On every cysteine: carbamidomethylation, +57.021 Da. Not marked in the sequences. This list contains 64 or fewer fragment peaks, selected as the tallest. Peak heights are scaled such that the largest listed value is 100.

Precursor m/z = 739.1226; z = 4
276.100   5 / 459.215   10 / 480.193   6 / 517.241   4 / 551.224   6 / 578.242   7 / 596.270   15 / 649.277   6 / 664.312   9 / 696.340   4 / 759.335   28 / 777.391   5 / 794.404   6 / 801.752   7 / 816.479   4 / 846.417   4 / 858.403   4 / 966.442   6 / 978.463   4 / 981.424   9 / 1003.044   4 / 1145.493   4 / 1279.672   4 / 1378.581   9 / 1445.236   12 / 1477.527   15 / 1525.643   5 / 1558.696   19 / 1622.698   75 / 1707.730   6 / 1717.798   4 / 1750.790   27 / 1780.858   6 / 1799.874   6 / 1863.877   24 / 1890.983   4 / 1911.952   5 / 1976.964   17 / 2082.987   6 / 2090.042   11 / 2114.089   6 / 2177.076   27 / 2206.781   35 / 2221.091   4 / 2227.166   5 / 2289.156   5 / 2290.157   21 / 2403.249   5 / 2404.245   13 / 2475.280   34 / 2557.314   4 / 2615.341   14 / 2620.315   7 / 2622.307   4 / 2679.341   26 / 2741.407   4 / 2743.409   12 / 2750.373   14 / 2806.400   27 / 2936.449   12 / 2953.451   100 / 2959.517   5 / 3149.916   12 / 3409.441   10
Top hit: FGAGM[Oxidation]AILSLLLKPFSCCLVYHM[Oxidation]HR 0.99
Modifications: oxidation on M5 and oxidation on M23 | Chemical formula: C133H209N35O33S4 | Error: -0.7 ppm | Explained intensity: 61% | Cleavages seen: 16 of 24 | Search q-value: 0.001 | Protein: Type-1 angiotensin II receptor-associated protein (Agtrap, Q9WVK0) | Protein positions: 87-111 | Stretches of unproven order: G2-M5, S16-L19, M23-R25
Matched peaks: int. AGM[Oxidation] = 276.100 | y3 = 459.215 | b5 = 480.193 | b6 = 551.224 | y4 = 596.270 | b7 = 664.312 | y5 = 759.335 | b8 = 777.391 | y6-CH4SO = 794.404 | y19 3+ = 801.752 | b9-H2O = 846.417 | y6 = 858.403 | y10 = 1378.581 | y11 = 1525.643 | y12-CH4SO = 1558.696 | y12 = 1622.698 | y13 = 1750.790 | y14-CH4SO = 1799.874 | y14 = 1863.877 | y15 = 1976.964 | y16 = 2090.042 | y17 = 2177.076 | y18 = 2290.157 | y19 = 2403.249 | y19 iso1 = 2404.245 | y21-CH4SO = 2557.314 | y24 = 2806.400 | parent = 2953.451

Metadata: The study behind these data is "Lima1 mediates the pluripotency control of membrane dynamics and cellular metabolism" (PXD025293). In terms of species, the sample is from Mus musculus. Conditions of this sample: treatment: proximity-dependent biotinylation of Lima1 interactors; extract: anti-biotin antibody enrichment of biotinylated peptides. The sample was digested using trypsin. The instrument used was timsTOF Pro. The peak lists were processed by MaxQuant, which moves fragments of known charge to their 1+ m/z.